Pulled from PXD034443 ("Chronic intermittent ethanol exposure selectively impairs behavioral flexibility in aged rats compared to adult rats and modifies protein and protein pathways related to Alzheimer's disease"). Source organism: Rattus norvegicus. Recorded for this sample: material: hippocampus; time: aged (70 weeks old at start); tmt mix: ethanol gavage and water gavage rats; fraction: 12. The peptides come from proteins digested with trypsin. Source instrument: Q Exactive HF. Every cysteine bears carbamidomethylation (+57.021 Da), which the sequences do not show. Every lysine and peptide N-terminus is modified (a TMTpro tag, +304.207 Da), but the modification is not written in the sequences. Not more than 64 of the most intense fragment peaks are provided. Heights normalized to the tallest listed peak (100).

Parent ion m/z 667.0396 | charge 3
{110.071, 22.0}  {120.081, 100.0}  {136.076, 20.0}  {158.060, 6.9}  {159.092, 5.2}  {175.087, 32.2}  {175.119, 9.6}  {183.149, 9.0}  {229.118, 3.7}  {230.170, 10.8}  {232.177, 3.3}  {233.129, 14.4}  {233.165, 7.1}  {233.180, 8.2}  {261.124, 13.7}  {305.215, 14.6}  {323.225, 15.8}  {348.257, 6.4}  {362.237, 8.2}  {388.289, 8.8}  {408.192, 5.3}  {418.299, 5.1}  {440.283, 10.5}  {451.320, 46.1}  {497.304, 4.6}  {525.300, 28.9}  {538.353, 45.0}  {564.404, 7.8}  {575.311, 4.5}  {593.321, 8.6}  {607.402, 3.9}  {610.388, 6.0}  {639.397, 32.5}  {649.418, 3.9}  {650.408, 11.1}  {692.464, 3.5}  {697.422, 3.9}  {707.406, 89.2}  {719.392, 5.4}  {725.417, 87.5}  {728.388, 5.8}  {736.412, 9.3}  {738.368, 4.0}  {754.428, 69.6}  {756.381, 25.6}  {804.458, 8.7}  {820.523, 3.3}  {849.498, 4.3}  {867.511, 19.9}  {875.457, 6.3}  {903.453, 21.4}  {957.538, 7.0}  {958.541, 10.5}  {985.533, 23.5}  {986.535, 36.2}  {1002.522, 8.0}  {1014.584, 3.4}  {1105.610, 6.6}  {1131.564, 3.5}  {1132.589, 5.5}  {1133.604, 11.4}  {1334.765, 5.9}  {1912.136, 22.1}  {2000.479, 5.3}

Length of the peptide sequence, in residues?
Peptide length = 12 residues.

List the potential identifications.
GYISPYFIN[Deamidated]TSK (high)

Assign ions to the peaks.
120.081 = imm(F), 136.076 = imm(Y), 229.118 = internal IN[Deamidated], 233.129 = internal PY-CO, 261.124 = internal PY, 305.215 = tag ion, 362.237 = b1, 408.192 = internal PYF, 451.320 = y1, 497.304 = a2, 525.300 = b2, 538.353 = y2, 610.388 = a3, 639.397 = y3, 697.422 = a4, 707.406 = b4-H2O, 725.417 = b4, 736.412 = y4-H2O, 754.428 = y4, 804.458 = b5-H2O, 849.498 = y5-H2O, 867.511 = y5, 957.538 = a6, 985.533 = b6, 1014.584 = y6

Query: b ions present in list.
b1, b2, b4 and b6.

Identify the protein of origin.
60 kDa heat shock protein, mitochondrial (Hspd1, P63039), residues 222 to 233 (shared; other genes: 2).

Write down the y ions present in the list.
y1, y2, y3, y4, y5 and y6.